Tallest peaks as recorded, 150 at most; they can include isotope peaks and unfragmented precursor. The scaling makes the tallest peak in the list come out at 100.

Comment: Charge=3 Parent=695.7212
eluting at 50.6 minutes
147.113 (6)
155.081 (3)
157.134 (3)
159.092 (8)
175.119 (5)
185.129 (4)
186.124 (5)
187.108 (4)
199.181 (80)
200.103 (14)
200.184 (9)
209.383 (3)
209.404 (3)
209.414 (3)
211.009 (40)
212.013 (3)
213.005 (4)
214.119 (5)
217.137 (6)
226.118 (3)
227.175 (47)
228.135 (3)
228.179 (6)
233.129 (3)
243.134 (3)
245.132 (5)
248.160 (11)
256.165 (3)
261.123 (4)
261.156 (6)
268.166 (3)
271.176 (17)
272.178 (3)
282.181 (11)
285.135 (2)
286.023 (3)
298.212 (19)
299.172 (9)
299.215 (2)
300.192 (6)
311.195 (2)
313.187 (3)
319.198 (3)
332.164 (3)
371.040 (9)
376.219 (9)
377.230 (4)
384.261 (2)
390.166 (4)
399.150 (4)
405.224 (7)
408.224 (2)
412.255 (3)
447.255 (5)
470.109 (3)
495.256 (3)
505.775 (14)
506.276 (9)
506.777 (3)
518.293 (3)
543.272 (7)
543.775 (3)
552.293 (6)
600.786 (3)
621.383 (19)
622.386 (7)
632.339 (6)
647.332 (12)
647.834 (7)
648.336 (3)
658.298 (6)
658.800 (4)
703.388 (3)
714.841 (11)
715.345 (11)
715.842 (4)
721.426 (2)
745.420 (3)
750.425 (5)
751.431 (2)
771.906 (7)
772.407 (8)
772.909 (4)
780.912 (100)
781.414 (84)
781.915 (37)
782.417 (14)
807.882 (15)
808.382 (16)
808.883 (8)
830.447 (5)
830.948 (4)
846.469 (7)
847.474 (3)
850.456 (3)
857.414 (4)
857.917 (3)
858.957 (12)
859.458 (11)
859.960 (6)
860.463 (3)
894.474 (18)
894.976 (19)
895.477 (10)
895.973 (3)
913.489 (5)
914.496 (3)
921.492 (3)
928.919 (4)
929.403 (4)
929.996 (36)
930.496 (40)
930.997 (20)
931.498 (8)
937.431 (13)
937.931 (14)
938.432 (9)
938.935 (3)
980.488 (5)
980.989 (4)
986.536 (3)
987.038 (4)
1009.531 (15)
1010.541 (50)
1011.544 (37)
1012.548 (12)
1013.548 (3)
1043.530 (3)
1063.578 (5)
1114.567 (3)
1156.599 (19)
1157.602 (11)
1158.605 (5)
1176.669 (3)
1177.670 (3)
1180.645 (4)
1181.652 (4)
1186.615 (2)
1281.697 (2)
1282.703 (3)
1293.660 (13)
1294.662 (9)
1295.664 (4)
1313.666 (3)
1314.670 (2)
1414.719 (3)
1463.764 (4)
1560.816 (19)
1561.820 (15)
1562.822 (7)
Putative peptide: LLAAGVPGLHFYTLNAAGATK
Assignment confidence: 99%
Next best: none found
PTMs: none; Chemical formula: C97H153N25O26; Theoretical neutral mass: 2084.1419 Da; Bonds covered: 19 of 20; Residues whose order the peaks leave open: G8-L9
Ion assignments:
ion	m/z
y(1) +K	147.113
y(2) +T	248.160
y(3) +A	319.198
y(4) +G	376.219
y(5) +A	447.255
y(6) +A	518.293
y(7) +N	632.339
y(8) +L	745.420
y(9) +T	846.469
y(10) +Y	1009.531
y(11) +F	1156.599
y(12) +H	1293.660
y(12)^2	647.332
y(14) +GL	1463.764
y(15) +P	1560.816
y(15)^2	780.912
y(16)^2 +V	830.447
y(17)^2 +G	858.957
y(18)^2 +A	894.474
y(19)^2 +A	929.996
y(20)^2 +L	986.536
b(2) +LL	227.175
b(3) +A	298.212
y(15)-H2O^2	771.906
a(2)	199.181
PG internal	155.081
LA-CO internal	157.134
LA internal	185.129
AAG internal	200.103
LN internal	228.135
LAA internal	256.165
PGL internal	268.166
HF internal	285.135
LNA internal	299.172
LAAG internal	313.187
PGLH internal	405.224
PGLHF internal	552.293
a(2) iso1	200.184
b(2) iso1	228.179
b(3) iso1	299.215
y(12)^2 iso1	647.834
y(12)^2 iso2	648.336
y(15)-H2O^2 iso1	772.407
y(15)-H2O^2 iso2	772.909
y(15)^2 iso1	781.414
y(15)^2 iso2	781.915
y(15)^2 iso3	782.417
y(16)^2 iso1	830.948
y(9) iso1	847.474
y(17)^2 iso1	859.458
y(17)^2 iso2	859.960
y(17)^2 iso3	860.463
y(18)^2 iso1	894.976
y(18)^2 iso2	895.477
y(18)^2 iso3	895.973
y(19)^2 iso1	930.496
y(19)^2 iso2	930.997
y(19)^2 iso3	931.498
y(20)^2 iso1	987.038
y(11) iso1	1157.602
y(11) iso2	1158.605
y(12) iso1	1294.662
y(12) iso2	1295.664
y(15) iso1	1561.820
y(15) iso2	1562.822
Probable second peptide in the scan: VSIMLEETGLPYEPHLVR (3+), giving y(1) 175.119, b(2) 187.108, b(3) 300.192, y(5) 621.383, y(6) 750.425, y(7) 913.489, y(8) 1010.541, y(10) 1180.645, y(11) 1281.697

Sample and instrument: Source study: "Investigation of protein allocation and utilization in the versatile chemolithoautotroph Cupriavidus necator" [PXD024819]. The sample derives from Cupriavidus necator H16. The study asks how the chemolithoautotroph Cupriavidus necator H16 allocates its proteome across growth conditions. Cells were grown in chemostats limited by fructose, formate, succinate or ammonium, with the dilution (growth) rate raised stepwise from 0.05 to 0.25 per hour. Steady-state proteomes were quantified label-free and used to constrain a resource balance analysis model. Recorded for this sample: strain: H16 (DSM 428); genome: GCA_000009285.2; material: whole cells; setting: chemostat steady state; medium: minimal medium, ammonium limitation (fructose carbon source); dilution rate: 0.20 per hour. Digested with trypsin. Spectra were acquired by HCD fragmentation; the instrument was Q Exactive HF.